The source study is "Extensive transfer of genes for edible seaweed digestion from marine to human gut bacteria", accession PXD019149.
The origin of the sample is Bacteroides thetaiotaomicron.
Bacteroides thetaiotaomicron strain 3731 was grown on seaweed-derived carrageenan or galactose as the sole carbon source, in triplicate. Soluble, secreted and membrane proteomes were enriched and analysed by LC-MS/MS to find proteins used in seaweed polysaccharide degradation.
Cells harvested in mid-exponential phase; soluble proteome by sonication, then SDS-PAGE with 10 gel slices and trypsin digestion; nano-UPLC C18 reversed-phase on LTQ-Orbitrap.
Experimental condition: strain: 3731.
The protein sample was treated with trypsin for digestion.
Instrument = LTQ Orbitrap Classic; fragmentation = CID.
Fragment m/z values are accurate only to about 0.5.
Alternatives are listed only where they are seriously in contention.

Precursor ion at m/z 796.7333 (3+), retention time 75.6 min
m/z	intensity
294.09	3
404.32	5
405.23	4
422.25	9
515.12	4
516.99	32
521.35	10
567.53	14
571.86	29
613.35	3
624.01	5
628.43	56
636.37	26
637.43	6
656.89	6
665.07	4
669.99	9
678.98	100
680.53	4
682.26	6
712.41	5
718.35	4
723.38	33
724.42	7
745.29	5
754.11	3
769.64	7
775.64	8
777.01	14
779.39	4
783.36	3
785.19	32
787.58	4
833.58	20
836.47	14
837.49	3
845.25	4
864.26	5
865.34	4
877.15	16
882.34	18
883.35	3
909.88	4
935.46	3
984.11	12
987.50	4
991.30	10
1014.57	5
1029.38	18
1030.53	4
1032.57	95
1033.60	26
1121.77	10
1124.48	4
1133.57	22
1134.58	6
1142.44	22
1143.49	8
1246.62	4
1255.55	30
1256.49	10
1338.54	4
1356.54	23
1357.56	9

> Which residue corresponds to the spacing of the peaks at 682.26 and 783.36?
Gap 101.10: threonine (T), residue mass 101.05.

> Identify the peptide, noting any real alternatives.
1. M[+15.9949]NQYETVFILTPVLSDVQM[+15.9949]K | 99%

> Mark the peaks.
m/z 294.09: y2 +M[+15.9949]K
m/z 422.25: y3 +Q
m/z 521.35: y4 +V
m/z 636.37: y5 +D
m/z 723.38: y6 +S
m/z 836.47: y7 +L
m/z 935.46: y8 +V
m/z 1032.57: y9 +P
m/z 516.99: y9 2+
m/z 1133.57: y10 +T
m/z 567.53: y10 2+
m/z 1246.62: y11 +L
m/z 624.01: y11 2+
m/z 680.53: y12 2+ +I
m/z 754.11: y13 2+ +F
m/z 682.26: b5
m/z 783.36: b6 +T
m/z 882.34: b7 +V
m/z 1029.38: b8 +F
m/z 1142.44: b9 +I
m/z 571.86: b9 2+
m/z 1255.55: b10 +L
m/z 628.43: b10 2+
m/z 1356.54: b11 +T
m/z 678.98: b11 2+
m/z 777.01: b13 2+ +PV
m/z 833.58: b14 2+ +L
m/z 877.15: b15 2+ +S
m/z 984.11: b17 2+ +DV
m/z 1121.77: b19 2+ +QM[+15.9949]
m/z 1014.57: y9-H2O
m/z 864.26: b7-H2O
m/z 1124.48: b9-H2O
m/z 1338.54: b11-H2O
m/z 669.99: b11-H2O 2+
m/z 718.35: b12-H2O 2+
m/z 637.43: y5 M+1
m/z 724.42: y6 M+1
m/z 837.49: y7 M+1
m/z 883.35: b7 M+1
m/z 1030.53: b8 M+1
m/z 1033.60: y9 M+1
m/z 1134.58: y10 M+1
m/z 1143.49: b9 M+1
m/z 1256.49: b10 M+1
m/z 1357.56: b11 M+1